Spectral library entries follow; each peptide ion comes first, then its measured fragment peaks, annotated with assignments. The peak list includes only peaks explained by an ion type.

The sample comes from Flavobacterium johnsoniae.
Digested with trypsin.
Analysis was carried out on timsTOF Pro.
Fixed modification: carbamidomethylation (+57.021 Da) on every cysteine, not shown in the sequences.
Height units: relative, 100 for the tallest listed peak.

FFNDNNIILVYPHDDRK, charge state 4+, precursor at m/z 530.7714
- 377.14[8] int FND
- 384.20[6] y6^2
- 418.25[7] y3
- 524.22[10] b4
- 533.27[14] y4
- 670.32[20] y5
- 735.28[18] b6-NH3
- 752.31[23] b6
- 767.38[100] y6
- 930.45[67] y7
- 1029.52[5] y8
- 1142.59[27] y9
- 1255.68[58] y10
Match probability: 99%